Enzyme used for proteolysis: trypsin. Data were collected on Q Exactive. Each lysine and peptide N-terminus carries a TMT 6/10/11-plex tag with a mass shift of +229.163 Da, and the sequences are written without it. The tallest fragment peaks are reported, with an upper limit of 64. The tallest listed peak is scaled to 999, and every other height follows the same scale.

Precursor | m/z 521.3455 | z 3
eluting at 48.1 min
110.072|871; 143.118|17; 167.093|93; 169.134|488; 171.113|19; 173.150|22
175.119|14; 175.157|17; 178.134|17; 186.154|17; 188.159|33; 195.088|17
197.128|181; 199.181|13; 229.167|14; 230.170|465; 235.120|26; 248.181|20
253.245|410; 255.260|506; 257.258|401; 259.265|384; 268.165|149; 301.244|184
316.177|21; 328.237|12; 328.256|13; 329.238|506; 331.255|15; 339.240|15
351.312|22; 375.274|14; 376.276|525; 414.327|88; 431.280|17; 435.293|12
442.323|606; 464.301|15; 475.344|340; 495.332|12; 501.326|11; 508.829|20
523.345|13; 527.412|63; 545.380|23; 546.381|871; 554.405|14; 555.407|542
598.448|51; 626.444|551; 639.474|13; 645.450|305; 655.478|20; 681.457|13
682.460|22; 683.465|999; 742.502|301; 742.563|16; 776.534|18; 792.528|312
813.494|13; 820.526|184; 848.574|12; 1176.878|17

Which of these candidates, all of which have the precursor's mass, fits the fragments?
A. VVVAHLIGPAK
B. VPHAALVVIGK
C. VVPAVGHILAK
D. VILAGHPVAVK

Answer: D
Per candidate, the matched b and y ions number 2 for A, 5 for B, 2 for C and 12 for D.

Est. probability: 0.99
Assigned peaks: 683.465 is b(5) | 110.072 is imm(H) | 546.381 is y(3) | 442.323 is b(2) | 626.444 is b(4) | 555.407 is b(3) | 376.276 is y(1) | 329.238 is b(1) | 169.134 is internal-PV-CO | 230.170 is intact tag | 475.344 is y(2) | 792.528 is a(6) | 645.450 is y(4) | 742.502 is y(5) | 301.244 is a(1) | 820.526 is b(6) | 197.128 is internal-PV | 268.165 is internal-PVA | 167.093 is internal-GH-CO | 414.327 is a(2) | 527.412 is a(3) | 598.448 is a(4) | 235.120 is internal-HP | 508.829 is b(8)^2 | 171.113 is internal-VA | 143.118 is internal-VA-CO | 195.088 is internal-GH